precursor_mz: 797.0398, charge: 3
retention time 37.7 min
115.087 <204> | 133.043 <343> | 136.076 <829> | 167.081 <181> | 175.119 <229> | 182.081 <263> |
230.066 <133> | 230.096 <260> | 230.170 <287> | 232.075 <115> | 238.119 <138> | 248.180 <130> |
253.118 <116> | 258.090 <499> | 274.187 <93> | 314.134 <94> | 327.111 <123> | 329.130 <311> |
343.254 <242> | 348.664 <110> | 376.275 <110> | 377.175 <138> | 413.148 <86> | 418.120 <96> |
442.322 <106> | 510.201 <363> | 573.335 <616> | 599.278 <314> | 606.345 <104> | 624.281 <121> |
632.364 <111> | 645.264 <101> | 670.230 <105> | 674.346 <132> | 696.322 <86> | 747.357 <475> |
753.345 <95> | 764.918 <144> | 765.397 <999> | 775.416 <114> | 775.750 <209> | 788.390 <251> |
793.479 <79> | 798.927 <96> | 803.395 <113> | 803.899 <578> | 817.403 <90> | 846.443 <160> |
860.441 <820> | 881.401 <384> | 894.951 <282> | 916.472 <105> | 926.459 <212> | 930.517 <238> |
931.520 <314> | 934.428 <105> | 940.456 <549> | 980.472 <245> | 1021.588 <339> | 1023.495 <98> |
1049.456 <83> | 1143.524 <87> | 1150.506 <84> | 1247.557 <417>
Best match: (tmt)-IASGEYEQDRDIIC(cam)PC(cam)AY
Match confidence: 0.90
Next best: none in contention
Mods: a TMT 6/10/11-plex tag on the N-terminus, carbamidomethylation on C14 and carbamidomethylation on C16
Theoretical neutral mass: 2388.0929 Da
Share of listed intensity explained: 38%
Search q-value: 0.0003
Precursor neutral mass: 2388.098 Da
Identified fragments: imm. Y (136.076), b(13)^2 (860.441), b(12)^2 (803.899), b(14)^2 (940.456), b(11)^2 (747.357), y(4) (510.201), imm. C(cam) (133.043), PC(cam)A internal (329.130), intact tag (230.170), y(1) (182.081), b(15)-NH3^2 (980.472), b(1) (343.254), y(2) (253.118), y(5) (670.230), C(cam)PC(cam) internal (418.120), y(3) (413.148), y(9)-NH3 (1150.506)

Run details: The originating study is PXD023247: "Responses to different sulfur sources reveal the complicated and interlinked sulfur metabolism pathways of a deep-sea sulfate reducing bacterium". In terms of species, the sample is from Oceanidesulfovibrio marinus. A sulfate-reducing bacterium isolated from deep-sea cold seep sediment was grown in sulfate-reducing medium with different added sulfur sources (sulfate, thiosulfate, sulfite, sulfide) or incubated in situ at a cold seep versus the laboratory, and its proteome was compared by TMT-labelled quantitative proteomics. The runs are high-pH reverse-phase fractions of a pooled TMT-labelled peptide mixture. Experimental condition: run type: fraction series; strain: CS1; material: cells. Proteolysis was carried out with trypsin. MS/MS on Q Exactive Plus, fragmentation by HCD.